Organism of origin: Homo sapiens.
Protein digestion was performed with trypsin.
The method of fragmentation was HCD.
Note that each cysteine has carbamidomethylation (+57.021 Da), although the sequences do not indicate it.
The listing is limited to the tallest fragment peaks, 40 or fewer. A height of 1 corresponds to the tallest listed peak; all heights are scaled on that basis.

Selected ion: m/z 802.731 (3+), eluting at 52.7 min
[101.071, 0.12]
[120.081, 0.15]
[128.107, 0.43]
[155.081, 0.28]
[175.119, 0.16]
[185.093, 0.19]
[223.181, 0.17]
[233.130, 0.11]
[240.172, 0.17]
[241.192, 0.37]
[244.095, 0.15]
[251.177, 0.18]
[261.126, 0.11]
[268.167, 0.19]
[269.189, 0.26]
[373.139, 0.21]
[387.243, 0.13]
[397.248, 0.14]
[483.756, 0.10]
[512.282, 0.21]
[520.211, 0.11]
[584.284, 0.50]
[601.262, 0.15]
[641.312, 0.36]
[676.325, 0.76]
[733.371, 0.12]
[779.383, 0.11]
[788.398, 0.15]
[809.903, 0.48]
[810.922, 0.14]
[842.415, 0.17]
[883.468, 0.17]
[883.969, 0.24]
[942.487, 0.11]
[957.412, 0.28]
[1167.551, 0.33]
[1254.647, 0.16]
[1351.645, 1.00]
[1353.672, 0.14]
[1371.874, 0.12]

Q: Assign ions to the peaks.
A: 175.119 = y1 +R, 601.262 = y4 +ECH, 957.412 = y8, 1167.551 = y10 +PL, 584.284 = y10 2+, 1351.645 = y12 +PS, 676.325 = y12 2+, 809.903 = y15 2+ +PGI, 269.189 = b2 +[+42.0106]-LL, 397.248 = b3 +Q, 512.282 = b4 +D, 641.312 = b5 +E, 788.398 = b6 +F, 251.177 = b2-H2O, 128.107 = a1, 241.192 = a2, 155.081 = internal-PG, 185.093 = internal-PS, 244.095 = internal-QD, 268.167 = internal-PGI, 373.139 = internal-QDE, 101.071 = immonium Q, 120.081 = immonium F

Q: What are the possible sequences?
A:
- [+42.0106]-LLQDEFPGIPSPLDAAVECHR	almost certain, 99%

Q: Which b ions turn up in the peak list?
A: b2, b3, b4, b5 and b6.

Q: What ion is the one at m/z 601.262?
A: Assignment for m/z 601.262: y4, i.e. the last 4 residues (ECHR), charge 1+.

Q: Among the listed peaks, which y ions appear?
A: y1, y4, y8, y10, y12 and y15.

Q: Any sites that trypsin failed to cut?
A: None were missed.